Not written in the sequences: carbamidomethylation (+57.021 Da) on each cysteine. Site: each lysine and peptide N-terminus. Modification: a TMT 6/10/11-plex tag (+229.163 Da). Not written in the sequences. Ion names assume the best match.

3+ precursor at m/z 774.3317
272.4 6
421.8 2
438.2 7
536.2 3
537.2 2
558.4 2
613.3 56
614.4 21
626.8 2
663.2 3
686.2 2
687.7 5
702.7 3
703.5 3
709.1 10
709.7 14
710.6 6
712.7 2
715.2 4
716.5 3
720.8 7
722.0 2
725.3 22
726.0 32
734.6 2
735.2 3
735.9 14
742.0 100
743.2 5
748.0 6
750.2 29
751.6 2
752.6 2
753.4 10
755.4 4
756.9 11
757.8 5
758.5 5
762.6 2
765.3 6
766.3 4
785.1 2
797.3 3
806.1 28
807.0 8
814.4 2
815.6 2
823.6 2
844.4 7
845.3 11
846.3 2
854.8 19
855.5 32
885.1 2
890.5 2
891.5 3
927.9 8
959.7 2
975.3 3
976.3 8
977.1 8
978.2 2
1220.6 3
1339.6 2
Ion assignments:
272.4,y2
536.2,y4
709.7,y11²⁺
854.8,y14²⁺
613.3,b3
709.1,y12-H3PO4²⁺
806.1,y14-H3PO4²⁺
844.4,b13-H3PO4²⁺
976.3,b15-H3PO4²⁺
742.0,prec-H3PO4³⁺
614.4,b3 isotope
Peptide call: HMDPPPAPM[Oxidation]QDRS[Phospho]PS[Phospho]PR [99%]
Modified residues: oxidation on M9, phosphorylation on S13 and phosphorylation on S15 | Theoretical neutral mass: 2319.9734 Da | Matched intensity: 46% | Backbone bonds with an ion: 4 of 16 | Organism: Mus musculus | Stretches of unproven order: H1-D3, A7-S13, P14-S15, P16-R17

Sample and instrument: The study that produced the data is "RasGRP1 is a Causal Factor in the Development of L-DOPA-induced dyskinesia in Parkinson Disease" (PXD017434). The sample material stems from Mus musculus. Sample details: material: striatum; treatment: L-DOPA; extract: phosphopeptide enrichment (Fe-NTA). Cleaved with trypsin. Instrument: Orbitrap Fusion, CID. Fragment m/z values are accurate only to about 0.5.